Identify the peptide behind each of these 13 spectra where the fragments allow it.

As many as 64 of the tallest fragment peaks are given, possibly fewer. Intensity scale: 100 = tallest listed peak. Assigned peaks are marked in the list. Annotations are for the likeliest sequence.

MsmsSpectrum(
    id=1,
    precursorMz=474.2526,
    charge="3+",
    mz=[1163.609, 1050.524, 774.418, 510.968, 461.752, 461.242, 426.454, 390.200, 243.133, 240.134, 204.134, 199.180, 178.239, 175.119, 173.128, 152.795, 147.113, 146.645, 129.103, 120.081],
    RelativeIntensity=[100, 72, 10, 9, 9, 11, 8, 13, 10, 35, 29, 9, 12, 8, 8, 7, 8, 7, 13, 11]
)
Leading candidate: no peptide assigned
Measured neutral mass: 1419.736 Da

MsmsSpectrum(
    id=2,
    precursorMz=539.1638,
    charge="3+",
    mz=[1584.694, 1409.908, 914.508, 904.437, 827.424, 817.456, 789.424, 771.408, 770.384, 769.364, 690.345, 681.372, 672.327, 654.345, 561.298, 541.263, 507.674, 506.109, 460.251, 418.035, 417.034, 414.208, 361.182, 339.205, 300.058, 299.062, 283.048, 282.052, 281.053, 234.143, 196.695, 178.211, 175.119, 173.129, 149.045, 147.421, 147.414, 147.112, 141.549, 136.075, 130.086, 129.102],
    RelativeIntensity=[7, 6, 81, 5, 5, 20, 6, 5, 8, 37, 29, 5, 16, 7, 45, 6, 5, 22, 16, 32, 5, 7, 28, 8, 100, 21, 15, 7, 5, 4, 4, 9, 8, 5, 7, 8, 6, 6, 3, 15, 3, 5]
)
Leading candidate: unassigned
Measured neutral mass: 1614.470 Da

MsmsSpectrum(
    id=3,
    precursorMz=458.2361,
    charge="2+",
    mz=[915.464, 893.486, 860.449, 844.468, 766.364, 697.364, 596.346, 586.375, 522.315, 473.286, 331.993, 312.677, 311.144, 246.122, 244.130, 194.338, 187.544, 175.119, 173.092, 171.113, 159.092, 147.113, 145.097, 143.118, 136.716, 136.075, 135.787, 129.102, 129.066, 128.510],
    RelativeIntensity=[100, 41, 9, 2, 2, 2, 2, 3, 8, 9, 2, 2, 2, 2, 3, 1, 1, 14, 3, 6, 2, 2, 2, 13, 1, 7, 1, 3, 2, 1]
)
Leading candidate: none found
Measured neutral mass: 914.458 Da

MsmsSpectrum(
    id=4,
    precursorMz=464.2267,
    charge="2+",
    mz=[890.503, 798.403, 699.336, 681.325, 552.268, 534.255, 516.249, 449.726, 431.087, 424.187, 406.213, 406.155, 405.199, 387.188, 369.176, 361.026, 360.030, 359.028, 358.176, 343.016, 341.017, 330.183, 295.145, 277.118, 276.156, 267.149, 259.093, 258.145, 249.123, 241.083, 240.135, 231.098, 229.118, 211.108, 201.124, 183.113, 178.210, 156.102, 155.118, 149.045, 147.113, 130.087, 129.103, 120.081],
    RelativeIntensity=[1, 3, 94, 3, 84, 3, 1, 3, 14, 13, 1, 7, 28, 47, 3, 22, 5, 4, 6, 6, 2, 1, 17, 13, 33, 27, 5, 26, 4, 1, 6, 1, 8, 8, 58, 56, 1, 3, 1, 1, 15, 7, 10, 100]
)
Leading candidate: not identified
Measured neutral mass: 926.439 Da

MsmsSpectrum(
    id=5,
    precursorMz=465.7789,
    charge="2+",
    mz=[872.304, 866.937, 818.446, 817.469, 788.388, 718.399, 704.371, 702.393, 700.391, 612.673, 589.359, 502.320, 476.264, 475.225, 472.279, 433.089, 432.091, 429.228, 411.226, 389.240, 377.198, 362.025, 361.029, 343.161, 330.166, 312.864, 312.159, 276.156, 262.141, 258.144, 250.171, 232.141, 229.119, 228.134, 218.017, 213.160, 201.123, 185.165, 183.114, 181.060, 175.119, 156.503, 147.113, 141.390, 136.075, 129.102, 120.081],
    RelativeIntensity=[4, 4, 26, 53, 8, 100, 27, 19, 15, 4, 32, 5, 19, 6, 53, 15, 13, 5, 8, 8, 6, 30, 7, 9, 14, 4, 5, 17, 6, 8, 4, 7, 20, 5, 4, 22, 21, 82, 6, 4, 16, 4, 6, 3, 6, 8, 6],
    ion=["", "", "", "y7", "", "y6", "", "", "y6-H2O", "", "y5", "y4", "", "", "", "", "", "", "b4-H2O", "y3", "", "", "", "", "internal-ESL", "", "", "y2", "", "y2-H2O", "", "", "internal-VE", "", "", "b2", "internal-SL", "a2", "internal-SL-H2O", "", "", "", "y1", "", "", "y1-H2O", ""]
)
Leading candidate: IVESLIEK (99%)
Precursor mass error: -0.1 ppm
Backbone bonds with an ion: 7 of 7
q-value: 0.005
Organism: Trichoplusia ni
Measured neutral mass: 929.543 Da

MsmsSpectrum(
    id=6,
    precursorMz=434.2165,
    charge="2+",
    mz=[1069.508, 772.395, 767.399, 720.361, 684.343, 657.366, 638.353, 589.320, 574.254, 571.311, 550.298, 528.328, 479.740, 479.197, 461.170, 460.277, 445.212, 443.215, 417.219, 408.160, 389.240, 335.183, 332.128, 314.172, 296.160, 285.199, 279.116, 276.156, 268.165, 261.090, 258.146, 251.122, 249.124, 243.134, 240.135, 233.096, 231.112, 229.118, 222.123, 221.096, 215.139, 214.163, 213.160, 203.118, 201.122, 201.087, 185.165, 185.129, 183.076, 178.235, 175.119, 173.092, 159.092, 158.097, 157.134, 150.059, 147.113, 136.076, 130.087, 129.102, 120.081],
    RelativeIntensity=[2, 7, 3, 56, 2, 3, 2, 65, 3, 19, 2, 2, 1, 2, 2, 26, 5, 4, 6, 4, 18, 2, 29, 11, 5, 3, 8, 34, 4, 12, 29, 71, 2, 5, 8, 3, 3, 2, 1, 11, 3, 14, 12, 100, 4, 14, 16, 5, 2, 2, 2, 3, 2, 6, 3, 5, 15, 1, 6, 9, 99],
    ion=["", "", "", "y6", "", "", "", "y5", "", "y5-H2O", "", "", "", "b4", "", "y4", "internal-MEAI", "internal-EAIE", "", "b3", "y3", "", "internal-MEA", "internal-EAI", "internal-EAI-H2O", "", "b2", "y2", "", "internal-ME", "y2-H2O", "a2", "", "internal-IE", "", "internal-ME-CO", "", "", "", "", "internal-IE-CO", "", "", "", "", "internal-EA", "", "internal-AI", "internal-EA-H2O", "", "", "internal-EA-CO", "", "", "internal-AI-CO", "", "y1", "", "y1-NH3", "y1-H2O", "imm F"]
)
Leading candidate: FMEAIEK (98%)
Precursor mass error: -2.7 ppm
Backbone bonds with an ion: 6 of 6
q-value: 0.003
Organism: Trichoplusia ni
Measured neutral mass: 866.418 Da

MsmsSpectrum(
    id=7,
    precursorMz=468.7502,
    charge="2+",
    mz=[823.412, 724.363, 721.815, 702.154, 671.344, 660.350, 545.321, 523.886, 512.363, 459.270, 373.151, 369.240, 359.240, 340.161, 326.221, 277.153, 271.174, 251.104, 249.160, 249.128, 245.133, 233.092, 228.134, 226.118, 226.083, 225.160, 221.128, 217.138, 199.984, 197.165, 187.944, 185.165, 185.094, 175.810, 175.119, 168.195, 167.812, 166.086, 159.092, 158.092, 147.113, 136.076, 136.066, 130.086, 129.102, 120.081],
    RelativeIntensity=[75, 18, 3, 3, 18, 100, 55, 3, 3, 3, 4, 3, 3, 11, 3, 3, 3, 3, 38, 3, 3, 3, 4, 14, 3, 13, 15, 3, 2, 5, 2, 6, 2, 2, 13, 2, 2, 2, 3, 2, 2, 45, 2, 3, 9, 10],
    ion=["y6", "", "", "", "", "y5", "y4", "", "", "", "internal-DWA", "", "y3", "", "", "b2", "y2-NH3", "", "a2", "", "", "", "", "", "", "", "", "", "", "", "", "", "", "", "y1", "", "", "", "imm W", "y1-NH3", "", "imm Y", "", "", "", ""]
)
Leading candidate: IYDWAIR (85%)
Precursor mass error: -0.7 ppm
Backbone bonds with an ion: 5 of 6
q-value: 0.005
Measured neutral mass: 935.486 Da

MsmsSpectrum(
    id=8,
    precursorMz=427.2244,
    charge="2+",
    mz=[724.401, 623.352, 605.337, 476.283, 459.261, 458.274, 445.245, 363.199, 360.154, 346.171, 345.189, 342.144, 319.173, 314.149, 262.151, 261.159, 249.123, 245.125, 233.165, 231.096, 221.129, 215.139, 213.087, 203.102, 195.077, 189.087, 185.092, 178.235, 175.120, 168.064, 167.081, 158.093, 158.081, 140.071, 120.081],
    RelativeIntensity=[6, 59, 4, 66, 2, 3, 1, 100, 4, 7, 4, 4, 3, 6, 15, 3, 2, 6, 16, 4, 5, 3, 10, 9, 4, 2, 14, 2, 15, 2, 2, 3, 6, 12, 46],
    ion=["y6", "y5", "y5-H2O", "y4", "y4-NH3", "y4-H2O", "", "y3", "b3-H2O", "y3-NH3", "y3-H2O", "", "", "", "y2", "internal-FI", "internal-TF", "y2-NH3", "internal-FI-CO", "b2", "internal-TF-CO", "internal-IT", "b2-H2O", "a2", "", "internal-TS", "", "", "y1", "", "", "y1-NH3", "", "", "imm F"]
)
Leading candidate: ETFITSR (99%)
Precursor mass error: +0.1 ppm
Backbone bonds with an ion: 6 of 6
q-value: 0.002
Organism: Trichoplusia ni
Measured neutral mass: 852.434 Da

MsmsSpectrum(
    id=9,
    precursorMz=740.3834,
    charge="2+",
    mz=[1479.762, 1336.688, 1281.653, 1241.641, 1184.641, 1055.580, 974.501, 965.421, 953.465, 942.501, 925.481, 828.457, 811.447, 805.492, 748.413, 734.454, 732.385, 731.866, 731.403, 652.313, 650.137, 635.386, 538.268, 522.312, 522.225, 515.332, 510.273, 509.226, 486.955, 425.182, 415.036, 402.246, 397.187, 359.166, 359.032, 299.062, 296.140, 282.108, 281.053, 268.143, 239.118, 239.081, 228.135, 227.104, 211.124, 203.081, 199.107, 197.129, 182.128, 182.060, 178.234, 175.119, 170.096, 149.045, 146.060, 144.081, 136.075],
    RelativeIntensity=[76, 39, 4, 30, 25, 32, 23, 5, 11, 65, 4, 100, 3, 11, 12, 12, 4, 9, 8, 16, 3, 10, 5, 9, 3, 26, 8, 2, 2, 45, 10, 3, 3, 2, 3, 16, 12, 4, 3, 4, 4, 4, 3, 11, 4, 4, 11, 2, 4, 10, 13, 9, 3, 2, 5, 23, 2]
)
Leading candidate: unassigned
Measured neutral mass: 1478.752 Da

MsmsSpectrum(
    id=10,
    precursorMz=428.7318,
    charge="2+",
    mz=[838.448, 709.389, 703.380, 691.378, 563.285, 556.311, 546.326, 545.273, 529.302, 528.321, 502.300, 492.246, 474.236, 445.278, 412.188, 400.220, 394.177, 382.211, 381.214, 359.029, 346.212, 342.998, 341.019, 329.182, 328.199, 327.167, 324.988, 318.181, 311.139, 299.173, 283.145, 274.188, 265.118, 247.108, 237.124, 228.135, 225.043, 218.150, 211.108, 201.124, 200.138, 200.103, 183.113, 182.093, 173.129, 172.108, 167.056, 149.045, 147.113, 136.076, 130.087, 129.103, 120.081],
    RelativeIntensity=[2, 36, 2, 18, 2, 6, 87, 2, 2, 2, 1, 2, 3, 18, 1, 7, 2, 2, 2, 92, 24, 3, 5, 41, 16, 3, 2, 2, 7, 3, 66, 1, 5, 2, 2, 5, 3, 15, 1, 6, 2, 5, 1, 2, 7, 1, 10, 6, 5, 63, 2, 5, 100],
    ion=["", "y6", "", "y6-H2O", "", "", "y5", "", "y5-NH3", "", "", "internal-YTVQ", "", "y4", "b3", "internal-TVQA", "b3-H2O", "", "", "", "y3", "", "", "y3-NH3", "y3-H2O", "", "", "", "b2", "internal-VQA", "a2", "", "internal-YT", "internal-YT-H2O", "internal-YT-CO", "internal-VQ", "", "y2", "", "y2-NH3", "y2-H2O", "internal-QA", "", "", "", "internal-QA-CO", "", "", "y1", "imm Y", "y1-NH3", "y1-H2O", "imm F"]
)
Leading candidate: FYTVQAK (98%)
Precursor mass error: -0.0 ppm
Backbone bonds with an ion: 6 of 6
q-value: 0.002
Organism: Trichoplusia ni
Measured neutral mass: 855.449 Da

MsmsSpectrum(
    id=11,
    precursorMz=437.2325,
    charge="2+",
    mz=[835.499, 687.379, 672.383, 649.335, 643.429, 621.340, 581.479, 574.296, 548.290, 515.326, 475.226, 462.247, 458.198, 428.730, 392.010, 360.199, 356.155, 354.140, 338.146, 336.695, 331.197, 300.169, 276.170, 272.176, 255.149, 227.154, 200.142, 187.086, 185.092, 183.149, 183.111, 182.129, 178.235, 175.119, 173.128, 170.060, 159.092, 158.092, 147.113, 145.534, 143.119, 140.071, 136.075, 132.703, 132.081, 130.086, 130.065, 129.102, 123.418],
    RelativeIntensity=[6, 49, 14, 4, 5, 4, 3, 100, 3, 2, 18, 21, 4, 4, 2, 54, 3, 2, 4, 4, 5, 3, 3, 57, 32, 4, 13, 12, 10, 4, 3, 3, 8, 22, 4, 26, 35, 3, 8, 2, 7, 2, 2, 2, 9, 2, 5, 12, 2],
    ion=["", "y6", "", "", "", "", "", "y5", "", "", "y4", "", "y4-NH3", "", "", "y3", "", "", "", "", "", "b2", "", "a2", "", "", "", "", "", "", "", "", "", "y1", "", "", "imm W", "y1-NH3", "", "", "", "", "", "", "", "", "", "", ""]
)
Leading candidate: WIVDGQR (90%)
Precursor mass error: -0.0 ppm
Backbone bonds with an ion: 5 of 6
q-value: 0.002
Measured neutral mass: 872.450 Da

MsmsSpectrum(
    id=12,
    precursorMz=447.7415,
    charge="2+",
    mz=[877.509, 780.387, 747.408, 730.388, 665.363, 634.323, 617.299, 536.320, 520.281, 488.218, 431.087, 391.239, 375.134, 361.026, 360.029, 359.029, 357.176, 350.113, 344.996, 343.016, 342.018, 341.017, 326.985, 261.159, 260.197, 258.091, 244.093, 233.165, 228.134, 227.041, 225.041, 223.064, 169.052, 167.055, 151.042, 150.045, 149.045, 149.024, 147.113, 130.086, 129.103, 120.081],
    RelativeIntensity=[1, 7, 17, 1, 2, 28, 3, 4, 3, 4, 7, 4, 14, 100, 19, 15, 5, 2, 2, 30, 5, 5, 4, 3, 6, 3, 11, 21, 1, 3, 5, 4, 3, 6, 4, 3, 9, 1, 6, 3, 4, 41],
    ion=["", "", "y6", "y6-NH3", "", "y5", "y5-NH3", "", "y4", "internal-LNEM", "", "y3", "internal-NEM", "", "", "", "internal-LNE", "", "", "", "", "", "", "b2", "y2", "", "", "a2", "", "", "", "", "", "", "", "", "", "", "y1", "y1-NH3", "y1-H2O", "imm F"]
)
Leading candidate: FLNEMIK (98%)
Precursor mass error: +0.4 ppm
Backbone bonds with an ion: 6 of 6
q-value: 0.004
Measured neutral mass: 893.468 Da

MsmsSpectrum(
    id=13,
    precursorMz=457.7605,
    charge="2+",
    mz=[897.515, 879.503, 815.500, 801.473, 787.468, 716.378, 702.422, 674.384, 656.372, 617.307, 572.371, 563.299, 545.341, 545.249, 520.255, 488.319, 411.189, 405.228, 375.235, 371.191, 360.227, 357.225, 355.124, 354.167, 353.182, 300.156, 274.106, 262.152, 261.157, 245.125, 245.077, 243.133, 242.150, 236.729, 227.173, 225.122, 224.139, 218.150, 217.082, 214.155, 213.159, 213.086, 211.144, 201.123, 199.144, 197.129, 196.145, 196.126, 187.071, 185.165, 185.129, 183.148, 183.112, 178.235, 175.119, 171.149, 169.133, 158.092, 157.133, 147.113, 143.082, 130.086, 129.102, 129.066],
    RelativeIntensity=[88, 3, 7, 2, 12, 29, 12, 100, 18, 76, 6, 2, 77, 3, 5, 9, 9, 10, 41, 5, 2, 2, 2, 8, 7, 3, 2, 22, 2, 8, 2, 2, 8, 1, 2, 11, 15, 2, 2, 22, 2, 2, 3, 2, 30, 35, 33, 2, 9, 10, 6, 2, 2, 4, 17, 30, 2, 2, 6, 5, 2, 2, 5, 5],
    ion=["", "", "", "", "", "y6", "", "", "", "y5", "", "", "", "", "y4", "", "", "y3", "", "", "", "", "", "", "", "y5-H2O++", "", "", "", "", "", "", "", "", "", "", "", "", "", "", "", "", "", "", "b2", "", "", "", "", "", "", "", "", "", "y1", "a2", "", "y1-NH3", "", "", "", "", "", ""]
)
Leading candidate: VVVPDMVR (85%)
Precursor mass error: +1.0 ppm
Backbone bonds with an ion: 5 of 7
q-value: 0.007
Organism: Trichoplusia ni
Measured neutral mass: 913.506 Da

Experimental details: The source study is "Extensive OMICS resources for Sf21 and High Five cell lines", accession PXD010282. The study's record names Spodoptera frugiperda and Trichoplusia ni. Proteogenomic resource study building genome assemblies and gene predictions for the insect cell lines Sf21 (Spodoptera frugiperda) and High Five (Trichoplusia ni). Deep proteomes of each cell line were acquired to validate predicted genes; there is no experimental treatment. Proteins were digested with trypsin. Multiply charged fragments may be listed at their singly charged m/z, since the data were charge-deconvoluted.